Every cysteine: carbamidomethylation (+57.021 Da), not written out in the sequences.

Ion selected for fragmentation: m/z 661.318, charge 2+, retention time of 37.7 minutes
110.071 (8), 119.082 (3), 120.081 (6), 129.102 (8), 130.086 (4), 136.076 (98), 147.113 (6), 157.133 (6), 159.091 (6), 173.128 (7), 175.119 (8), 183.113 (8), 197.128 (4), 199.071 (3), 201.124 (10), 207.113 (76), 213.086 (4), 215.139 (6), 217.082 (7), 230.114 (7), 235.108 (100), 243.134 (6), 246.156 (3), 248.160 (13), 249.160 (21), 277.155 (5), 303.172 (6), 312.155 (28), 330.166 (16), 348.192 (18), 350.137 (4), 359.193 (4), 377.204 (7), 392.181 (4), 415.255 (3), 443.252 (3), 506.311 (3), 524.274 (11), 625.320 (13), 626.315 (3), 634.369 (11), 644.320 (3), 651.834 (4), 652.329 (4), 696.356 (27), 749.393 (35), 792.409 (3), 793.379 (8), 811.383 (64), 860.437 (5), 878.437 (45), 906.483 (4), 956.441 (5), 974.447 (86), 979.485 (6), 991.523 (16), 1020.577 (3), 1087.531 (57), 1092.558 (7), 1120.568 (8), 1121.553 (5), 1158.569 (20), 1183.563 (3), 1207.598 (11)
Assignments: [(147.11, "y_1 +K"), (248.16, "y_2 +T"), (377.20, "y_3 +E"), (524.27, "y_4 +F"), (625.32, "y_5 +T"), (696.36, "y_6 +A"), (811.38, "y_7 +D"), (974.45, "y_8 +Y"), (1087.53, "y_9 +L"), (1158.57, "y_10 +A"), (235.11, "b_2 +YA"), (348.19, "b_3 +L"), (129.10, "y_1-H2O"), (130.09, "y_1-NH3"), (359.19, "y_3-H2O"), (793.38, "y_7-H2O"), (956.44, "y_8-H2O"), (207.11, "a_2"), (249.16, "LY-CO internal"), (277.16, "LY internal"), (350.14, "YDA internal"), (392.18, "LYD internal"), (120.08, "F immonium"), (136.08, "Y immonium")]
Rank 1: YALYDATFETK
Est. probability: 0.99
Molecular formula: C62H88N12O20; Calculated monoisotopic mass: 1320.6238 Da; Intensity explained: 67%; Cleavages seen: 10 of 10; Measured neutral mass: 1320.621 Da

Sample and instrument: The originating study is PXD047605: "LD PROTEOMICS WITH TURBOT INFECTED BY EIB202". Sample from Scophthalmus maximus. Sample conditions: material: liver lipid droplets; time: 48 hours post-injection; treatment: PBS injection (control). Cleaved with trypsin. The instrument was Q Exactive HF, and the fragmentation method was HCD.